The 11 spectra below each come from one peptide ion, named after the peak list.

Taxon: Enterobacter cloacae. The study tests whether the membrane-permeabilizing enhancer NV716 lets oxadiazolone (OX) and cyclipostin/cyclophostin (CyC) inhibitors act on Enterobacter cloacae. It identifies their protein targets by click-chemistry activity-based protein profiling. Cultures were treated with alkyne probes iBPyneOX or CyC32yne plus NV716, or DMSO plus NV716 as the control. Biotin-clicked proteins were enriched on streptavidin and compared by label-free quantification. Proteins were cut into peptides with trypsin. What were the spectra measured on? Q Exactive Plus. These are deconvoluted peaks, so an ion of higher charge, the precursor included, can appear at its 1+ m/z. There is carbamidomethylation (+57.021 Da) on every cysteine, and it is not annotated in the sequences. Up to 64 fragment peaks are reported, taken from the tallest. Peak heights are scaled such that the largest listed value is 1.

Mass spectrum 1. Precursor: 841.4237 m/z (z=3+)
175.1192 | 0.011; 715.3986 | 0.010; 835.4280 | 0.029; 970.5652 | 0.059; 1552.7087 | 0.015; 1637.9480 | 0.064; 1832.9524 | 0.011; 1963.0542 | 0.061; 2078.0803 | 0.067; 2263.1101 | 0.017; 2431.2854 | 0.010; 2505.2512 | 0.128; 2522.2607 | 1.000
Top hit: ELSDDLCSLRPHEVRPVLACR (0.90)
Neutral mass: 2521.249 Da
Peak labels:
y1: 175.12
y6: 715.40
p-H2O^3: 835.43
y8: 970.57
b13: 1552.71
y15-NH3: 1832.95
y16: 1963.05
y17: 2078.08
y19-NH3: 2263.11
p: 2522.26

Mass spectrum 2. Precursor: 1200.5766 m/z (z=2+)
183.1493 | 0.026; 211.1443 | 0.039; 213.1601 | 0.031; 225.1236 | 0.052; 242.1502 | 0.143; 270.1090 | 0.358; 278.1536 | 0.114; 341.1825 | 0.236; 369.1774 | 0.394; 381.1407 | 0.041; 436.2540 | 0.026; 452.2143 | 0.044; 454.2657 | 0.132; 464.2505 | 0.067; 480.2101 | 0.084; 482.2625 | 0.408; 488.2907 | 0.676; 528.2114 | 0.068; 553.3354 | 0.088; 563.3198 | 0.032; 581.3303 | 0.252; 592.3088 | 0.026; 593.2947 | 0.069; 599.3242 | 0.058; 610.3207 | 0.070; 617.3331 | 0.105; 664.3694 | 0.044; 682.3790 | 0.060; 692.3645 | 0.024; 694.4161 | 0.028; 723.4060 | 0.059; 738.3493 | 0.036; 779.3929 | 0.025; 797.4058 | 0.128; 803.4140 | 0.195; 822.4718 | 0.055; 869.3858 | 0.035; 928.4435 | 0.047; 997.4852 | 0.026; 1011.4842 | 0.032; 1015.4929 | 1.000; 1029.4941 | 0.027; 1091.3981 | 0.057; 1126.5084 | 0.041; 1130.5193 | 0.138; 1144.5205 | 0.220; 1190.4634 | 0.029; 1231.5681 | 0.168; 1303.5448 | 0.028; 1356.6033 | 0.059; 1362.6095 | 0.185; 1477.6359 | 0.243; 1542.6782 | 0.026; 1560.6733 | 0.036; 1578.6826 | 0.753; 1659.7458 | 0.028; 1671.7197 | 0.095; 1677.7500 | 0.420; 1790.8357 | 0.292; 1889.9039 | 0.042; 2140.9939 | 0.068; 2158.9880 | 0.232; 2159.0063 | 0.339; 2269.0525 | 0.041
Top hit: IQPGDVLVTDMTDPDWEPIMK (0.99)
Neutral mass: 2399.139 Da
Peak labels:
internal PI-CO: 183.15
internal PI: 211.14
internal VL: 213.16
b2-NH3: 225.12
b2: 242.15
internal PGD: 270.11
y2: 278.15
internal PGDV: 369.18
internal PGDVL: 482.26
y4: 488.29
internal PDWE: 528.21
internal PGDVLV: 581.33
b6-H2O: 592.31
b6-NH3: 593.29
y5-H2O: 599.32
b6: 610.32
y5: 617.33
b7: 723.41
internal PDWEPI: 738.35
y6: 803.41
b8: 822.47
y8-H2O: 997.49
y8: 1015.49
y9: 1130.52
y10: 1231.57
y11: 1362.61
y12: 1477.64
y13-H2O: 1560.67
y13: 1578.68
y14-H2O: 1659.75
y14: 1677.75
y15: 1790.84
y16: 1889.90
y19-H2O: 2140.99
y19: 2159.01
y20-H2O: 2269.05

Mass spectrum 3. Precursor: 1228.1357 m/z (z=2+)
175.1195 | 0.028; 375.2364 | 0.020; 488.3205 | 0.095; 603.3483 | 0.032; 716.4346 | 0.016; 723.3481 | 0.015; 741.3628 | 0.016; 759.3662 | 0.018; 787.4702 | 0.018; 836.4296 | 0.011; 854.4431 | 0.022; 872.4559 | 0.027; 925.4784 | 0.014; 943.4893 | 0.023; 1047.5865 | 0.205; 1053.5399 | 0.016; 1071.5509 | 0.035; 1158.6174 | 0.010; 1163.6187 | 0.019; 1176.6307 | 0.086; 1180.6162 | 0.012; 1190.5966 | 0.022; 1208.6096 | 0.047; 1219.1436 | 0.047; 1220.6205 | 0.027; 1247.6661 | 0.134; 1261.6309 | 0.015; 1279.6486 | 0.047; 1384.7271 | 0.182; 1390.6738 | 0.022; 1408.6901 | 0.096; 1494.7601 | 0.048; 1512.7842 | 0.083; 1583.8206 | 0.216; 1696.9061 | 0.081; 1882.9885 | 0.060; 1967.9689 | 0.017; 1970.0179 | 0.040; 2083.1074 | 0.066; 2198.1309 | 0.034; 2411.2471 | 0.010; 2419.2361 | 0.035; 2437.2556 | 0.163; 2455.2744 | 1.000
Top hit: EKDLSWIAQHAEPYAIDITVR (0.99)
Neutral mass: 2454.257 Da
Peak labels:
y1: 175.12
y3: 375.24
y4: 488.32
y5: 603.35
y6: 716.43
b6-H2O: 741.36
b6: 759.37
y7: 787.47
b7-H2O: 854.44
b7: 872.46
b8-H2O: 925.48
b8: 943.49
y9: 1047.59
b9-H2O: 1053.54
b9: 1071.55
y10-H2O: 1158.62
y20^2: 1163.62
y10: 1176.63
a10: 1180.62
b10-H2O: 1190.60
b10: 1208.61
p-H2O^2: 1219.14
y11: 1247.67
b11-H2O: 1261.63
b11: 1279.65
y12: 1384.73
b12-H2O: 1390.67
b12: 1408.69
y13: 1512.78
y14: 1583.82
y15: 1696.91
y16: 1882.99
b17: 1967.97
y17: 1970.02
y18: 2083.11
y19: 2198.13
p: 2455.27

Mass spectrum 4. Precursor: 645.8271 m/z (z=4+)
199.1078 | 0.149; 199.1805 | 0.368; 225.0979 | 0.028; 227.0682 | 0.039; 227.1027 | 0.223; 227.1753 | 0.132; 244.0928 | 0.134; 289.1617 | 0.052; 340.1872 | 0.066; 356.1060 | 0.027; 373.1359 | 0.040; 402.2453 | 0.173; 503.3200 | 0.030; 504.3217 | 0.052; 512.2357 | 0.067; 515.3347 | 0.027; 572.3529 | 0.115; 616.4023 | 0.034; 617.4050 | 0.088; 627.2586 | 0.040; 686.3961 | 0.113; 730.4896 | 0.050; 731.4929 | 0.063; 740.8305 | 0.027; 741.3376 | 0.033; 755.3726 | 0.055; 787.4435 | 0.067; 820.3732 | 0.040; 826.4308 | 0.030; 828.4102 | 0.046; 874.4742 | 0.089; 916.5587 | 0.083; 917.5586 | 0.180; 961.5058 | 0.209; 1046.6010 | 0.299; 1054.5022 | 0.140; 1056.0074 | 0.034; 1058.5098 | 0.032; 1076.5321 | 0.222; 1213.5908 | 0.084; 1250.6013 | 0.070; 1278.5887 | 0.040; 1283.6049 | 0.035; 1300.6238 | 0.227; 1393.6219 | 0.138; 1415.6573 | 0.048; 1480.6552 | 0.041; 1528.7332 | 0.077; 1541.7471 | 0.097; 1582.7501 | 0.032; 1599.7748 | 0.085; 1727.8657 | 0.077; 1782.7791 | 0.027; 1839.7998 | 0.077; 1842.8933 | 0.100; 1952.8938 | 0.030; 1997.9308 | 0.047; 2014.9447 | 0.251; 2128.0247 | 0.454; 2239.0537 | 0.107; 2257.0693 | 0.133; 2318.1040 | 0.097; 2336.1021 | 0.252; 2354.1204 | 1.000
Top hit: ILPELGDDKAIDSHDSSTNGLINR (0.99)
Neutral mass: 2579.279 Da
Peak labels:
internal PE-CO: 199.11
a2: 199.18
internal SH: 225.10
internal PE: 227.10
b2: 227.18
y2: 289.16
internal LPE: 340.19
y3: 402.25
internal PELGD: 512.24
y4: 515.33
y5: 572.35
internal PELGDD: 627.26
y6: 686.40
y7: 787.44
y8: 874.47
y9: 961.51
y20-NH3^2: 1056.01
y10: 1076.53
y11: 1213.59
y12-NH3: 1283.60
y12: 1300.62
y13: 1415.66
y14: 1528.73
y15-NH3: 1582.75
y15: 1599.77
y16: 1727.87
y17: 1842.89
y19-NH3: 1997.93
y19: 2014.94
y20: 2128.02
y21-H2O: 2239.05
y21: 2257.07
y22-H2O: 2336.10
y22: 2354.12

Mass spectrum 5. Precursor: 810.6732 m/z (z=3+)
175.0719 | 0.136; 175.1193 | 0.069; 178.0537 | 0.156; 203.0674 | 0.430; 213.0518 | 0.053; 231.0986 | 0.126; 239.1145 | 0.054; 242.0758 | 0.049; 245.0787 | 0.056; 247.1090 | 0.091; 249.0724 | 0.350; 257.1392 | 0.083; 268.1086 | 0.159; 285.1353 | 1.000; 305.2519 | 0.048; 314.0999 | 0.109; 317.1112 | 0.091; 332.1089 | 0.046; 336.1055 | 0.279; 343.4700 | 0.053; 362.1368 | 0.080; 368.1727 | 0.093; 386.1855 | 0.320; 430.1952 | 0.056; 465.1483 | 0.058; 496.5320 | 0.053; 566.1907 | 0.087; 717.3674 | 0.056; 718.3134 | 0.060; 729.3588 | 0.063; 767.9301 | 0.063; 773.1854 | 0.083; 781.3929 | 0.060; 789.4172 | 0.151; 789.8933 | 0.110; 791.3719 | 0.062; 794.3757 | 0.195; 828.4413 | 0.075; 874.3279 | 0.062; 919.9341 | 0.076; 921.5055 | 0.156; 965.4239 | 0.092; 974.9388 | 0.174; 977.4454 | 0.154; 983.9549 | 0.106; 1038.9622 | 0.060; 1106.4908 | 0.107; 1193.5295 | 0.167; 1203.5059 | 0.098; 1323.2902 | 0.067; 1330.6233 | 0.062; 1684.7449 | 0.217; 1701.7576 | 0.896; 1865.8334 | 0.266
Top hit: FHTLSGGKPQM[Oxidation]EGAEDYTESDD (0.90)
Neutral mass: 2428.998 Da
Peak labels:
internal SD-CO: 175.07
internal SD: 203.07
internal TE: 231.10
internal HT: 239.11
internal ED: 245.08
y2: 249.07
a2: 257.14
b2: 285.14
internal ESD-H2O: 314.10
internal ESD: 332.11
y3: 336.11
b3-H2O: 368.17
b3: 386.19
y4: 465.15
y5: 566.19
b8: 828.44
b18-NH3^2: 974.94
b19-H2O^2: 1038.96
b16-NH3: 1684.74
b16: 1701.76

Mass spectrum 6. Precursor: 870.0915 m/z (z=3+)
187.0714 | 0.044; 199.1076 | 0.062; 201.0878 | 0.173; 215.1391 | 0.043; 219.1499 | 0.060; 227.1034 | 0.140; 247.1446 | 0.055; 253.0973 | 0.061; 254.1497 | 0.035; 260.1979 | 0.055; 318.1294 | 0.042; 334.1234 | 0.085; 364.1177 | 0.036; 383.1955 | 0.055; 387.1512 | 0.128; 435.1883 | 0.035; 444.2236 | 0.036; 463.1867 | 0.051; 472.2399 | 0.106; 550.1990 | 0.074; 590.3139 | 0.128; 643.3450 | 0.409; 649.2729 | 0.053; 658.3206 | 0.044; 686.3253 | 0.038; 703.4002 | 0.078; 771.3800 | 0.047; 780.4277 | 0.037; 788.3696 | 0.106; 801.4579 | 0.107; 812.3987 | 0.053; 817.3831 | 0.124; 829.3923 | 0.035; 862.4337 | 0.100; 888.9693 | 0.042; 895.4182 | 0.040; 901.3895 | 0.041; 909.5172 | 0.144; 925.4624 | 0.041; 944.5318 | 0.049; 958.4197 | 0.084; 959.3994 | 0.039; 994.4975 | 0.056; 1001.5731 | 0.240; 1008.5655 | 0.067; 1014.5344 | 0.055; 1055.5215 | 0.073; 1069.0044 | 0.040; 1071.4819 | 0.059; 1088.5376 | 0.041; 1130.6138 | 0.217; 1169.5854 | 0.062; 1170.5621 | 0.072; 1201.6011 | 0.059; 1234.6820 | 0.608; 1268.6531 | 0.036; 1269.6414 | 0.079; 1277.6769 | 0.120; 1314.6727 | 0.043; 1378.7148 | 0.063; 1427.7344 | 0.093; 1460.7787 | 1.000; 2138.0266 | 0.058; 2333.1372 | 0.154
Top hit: AEEGIWM[Oxidation]TDVPEPEVGHNDLLIK (0.90)
Neutral mass: 2607.253 Da
Peak labels:
b2: 201.09
y2: 260.20
internal M[Oxidation]TD: 364.12
internal PEVG: 383.20
b4: 387.15
internal M[Oxidation]TDV: 463.19
internal WM[Oxidation]TD: 550.20
y14^2: 780.43
y8: 909.52
y11: 1234.68
y13: 1460.78

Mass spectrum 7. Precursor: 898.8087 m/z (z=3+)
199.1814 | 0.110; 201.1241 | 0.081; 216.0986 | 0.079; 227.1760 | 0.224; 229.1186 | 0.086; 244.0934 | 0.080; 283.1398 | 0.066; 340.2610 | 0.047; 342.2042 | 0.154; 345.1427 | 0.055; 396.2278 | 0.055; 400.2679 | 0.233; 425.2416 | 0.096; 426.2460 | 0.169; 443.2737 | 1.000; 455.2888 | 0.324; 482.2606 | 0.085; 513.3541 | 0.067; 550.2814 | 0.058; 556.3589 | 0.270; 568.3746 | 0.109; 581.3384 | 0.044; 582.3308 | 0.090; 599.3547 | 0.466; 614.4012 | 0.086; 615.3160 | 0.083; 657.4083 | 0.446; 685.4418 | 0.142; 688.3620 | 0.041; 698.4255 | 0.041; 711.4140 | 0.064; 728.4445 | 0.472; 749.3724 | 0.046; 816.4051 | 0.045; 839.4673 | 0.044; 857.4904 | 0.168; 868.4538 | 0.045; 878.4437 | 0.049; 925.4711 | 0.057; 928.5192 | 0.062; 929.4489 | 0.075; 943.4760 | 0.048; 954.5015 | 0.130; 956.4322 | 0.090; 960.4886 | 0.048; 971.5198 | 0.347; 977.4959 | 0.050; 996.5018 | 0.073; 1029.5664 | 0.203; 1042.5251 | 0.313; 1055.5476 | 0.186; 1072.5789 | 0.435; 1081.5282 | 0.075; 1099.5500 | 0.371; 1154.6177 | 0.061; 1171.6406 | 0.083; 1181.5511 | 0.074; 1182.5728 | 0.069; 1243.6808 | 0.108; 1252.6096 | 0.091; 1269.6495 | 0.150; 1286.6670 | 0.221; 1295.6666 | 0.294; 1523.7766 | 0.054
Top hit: LLIDICGGEAGPVIDVTNENTLPKR (0.99)
Neutral mass: 2693.404 Da
Peak labels:
a2: 199.18
internal VT: 201.12
internal TN: 216.10
b2: 227.18
internal ID: 229.12
internal NE: 244.09
b3: 340.26
internal LID: 342.20
internal TNE: 345.14
y3: 400.27
internal PVID: 425.24
b4: 455.29
y4: 513.35
b5: 568.37
y5: 614.40
y6-NH3: 711.41
y6: 728.44
y7-H2O: 839.47
y7: 857.49
y8-NH3: 954.50
y8: 971.52
b10: 1042.53
y9-NH3: 1055.55
y9: 1072.58
b11-H2O: 1081.53
b11: 1099.55
y10-NH3: 1154.62
y10: 1171.64
y11-NH3: 1269.65
y11: 1286.67
b13: 1295.67
b15: 1523.78

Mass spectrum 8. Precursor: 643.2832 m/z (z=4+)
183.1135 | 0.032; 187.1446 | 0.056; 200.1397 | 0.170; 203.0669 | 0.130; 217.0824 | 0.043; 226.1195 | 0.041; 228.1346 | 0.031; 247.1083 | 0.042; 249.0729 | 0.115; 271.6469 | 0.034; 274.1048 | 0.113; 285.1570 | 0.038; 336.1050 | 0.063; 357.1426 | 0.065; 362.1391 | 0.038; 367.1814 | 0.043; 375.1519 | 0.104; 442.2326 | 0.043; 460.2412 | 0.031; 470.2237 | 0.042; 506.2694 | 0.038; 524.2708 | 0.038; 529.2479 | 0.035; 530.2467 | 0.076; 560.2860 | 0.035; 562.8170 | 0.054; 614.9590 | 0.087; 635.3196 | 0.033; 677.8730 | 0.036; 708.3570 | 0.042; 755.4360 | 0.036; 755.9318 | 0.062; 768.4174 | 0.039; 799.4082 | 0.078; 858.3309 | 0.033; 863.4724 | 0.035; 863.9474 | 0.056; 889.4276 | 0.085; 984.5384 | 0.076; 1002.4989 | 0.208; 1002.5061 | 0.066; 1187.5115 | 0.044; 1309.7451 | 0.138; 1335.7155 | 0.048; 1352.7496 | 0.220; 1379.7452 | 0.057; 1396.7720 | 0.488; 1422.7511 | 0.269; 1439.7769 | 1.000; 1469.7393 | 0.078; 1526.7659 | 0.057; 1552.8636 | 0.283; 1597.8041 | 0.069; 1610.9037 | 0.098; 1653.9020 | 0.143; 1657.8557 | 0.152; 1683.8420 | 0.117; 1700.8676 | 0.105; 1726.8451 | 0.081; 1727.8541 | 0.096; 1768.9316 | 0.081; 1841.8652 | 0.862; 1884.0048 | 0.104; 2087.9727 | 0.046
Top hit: RFHTLSGGKPQMEGAEDYTESDD (0.90)
Neutral mass: 2569.104 Da
Peak labels:
y2: 249.07
b4^2: 271.65
y3: 336.11
b4-H2O: 524.27
b9: 984.54
b13: 1469.74
b14: 1526.77
b15: 1597.80
b16: 1726.85
b16 isotope: 1727.85
b17: 1841.87
b19-H2O: 2087.97

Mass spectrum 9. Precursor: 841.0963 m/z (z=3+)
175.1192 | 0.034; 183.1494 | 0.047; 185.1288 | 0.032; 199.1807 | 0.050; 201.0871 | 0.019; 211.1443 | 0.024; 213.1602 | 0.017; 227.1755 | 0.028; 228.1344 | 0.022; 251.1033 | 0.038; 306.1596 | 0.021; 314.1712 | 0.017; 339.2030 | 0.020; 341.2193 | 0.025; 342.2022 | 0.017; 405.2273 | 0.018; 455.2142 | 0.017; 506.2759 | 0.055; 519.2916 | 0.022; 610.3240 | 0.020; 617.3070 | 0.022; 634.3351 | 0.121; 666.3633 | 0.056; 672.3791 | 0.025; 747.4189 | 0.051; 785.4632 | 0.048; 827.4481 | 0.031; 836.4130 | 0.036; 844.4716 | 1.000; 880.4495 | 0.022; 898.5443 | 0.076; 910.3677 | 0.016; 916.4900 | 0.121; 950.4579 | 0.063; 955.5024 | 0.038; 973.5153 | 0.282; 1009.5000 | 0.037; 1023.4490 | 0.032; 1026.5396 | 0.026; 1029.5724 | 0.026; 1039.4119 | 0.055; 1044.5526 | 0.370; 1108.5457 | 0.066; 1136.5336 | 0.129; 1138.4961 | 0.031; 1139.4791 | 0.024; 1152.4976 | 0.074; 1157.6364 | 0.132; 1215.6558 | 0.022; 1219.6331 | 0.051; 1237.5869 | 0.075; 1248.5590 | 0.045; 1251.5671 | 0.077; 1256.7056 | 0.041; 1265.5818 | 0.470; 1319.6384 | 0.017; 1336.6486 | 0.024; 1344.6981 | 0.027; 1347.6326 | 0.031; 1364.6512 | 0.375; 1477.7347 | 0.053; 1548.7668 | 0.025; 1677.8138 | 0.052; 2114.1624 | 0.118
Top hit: LLDELDHNWEVLAEPIQTVMR (0.99)
Neutral mass: 2520.267 Da
Peak labels:
y1: 175.12
internal PI-CO: 183.15
internal LA: 185.13
a2: 199.18
internal AE: 201.09
internal PI: 211.14
internal VL: 213.16
b2: 227.18
y2: 306.16
internal LAE: 314.17
internal PIQ: 339.20
b3: 342.20
y3: 405.23
y4: 506.28
y5-NH3: 617.31
y5: 634.34
y6: 747.42
y7-NH3: 827.45
b7: 836.41
y7: 844.47
b8: 950.46
y8-H2O: 955.50
y8: 973.52
y9-H2O: 1026.54
y9: 1044.55
a9: 1108.55
b9: 1136.53
y10: 1157.64
a10: 1237.59
b10-NH3: 1248.56
y11: 1256.71
b10: 1265.58
a11: 1336.65
b11-NH3: 1347.63
b11: 1364.65
b12: 1477.73
b13: 1548.77
b14: 1677.81

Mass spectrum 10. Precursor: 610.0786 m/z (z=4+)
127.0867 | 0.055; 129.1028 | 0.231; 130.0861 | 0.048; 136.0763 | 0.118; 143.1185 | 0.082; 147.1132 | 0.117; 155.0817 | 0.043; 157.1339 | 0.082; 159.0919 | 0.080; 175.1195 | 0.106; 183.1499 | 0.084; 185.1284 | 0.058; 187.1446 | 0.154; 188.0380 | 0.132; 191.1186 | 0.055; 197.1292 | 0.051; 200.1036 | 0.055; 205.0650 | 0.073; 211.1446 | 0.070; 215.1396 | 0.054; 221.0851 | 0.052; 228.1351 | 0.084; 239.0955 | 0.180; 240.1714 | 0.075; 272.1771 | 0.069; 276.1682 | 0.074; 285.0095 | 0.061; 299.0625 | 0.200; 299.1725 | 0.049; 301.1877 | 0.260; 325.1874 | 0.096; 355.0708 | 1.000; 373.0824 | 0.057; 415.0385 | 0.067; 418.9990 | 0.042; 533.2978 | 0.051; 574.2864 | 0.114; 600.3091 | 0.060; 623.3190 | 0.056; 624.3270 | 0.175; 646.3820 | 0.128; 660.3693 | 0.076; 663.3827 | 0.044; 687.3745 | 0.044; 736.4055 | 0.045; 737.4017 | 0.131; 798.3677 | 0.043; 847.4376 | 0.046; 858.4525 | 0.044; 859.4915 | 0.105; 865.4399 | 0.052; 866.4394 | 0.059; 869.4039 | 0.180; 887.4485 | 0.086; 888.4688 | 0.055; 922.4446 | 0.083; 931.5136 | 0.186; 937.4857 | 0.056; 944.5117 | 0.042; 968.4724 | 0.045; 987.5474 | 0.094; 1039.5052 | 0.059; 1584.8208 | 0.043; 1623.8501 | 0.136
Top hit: KDVNPDEAVAIGAAVQGGVLTGEVK (0.90)
Neutral mass: 2436.285 Da
Peak labels:
y1-H2O: 129.10
y1-NH3: 130.09
y1: 147.11
b3-H2O: 325.19
y5: 533.30
y6: 646.38
b7: 798.37
y9: 859.49
b8: 869.40
b9: 968.47
y10: 987.55
b10: 1039.51

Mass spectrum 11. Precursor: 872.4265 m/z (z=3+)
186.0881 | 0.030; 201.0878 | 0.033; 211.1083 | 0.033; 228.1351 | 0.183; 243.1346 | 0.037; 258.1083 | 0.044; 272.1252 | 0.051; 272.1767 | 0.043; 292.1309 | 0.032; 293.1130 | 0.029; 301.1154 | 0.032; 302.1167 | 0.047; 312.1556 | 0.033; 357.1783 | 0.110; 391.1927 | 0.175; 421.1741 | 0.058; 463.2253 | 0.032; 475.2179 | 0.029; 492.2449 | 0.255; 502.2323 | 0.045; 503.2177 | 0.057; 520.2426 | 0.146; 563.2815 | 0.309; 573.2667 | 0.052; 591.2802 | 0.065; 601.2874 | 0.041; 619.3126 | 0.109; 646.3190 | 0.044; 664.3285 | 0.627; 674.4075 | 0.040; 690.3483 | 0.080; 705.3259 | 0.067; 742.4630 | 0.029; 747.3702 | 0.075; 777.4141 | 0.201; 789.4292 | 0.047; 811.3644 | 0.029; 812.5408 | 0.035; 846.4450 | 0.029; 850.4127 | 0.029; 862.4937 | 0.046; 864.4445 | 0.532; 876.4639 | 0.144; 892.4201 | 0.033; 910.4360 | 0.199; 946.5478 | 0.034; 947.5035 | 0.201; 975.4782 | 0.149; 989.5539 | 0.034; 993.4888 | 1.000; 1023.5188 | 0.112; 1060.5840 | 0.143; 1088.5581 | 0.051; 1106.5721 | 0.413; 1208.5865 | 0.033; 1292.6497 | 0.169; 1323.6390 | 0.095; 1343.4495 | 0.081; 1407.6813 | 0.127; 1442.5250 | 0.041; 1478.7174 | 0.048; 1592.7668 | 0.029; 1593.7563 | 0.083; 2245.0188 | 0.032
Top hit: VQEYVAGYINADWIESLTATSER (0.99)
Neutral mass: 2614.258 Da
Peak labels:
internal NA: 186.09
b2-NH3: 211.11
b2: 228.14
internal IE: 243.13
internal QE: 258.11
internal AGY: 292.13
internal EY: 293.11
internal NAD: 301.12
internal DW: 302.12
b3: 357.18
y3: 391.19
internal QEY: 421.17
y4-NH3: 475.22
y4: 492.24
b4-H2O: 502.23
b4-NH3: 503.22
b4: 520.24
y5: 563.28
b5: 619.31
y6-H2O: 646.32
y6: 664.33
b6: 690.35
b7: 747.37
y7: 777.41
y8: 864.44
b8-H2O: 892.42
b8: 910.44
y9-H2O: 975.48
y9: 993.49
b9: 1023.52
y10-H2O: 1088.56
y10: 1106.57
y11: 1292.65
b12: 1323.64
y12: 1407.68
y13: 1478.72
y14: 1592.77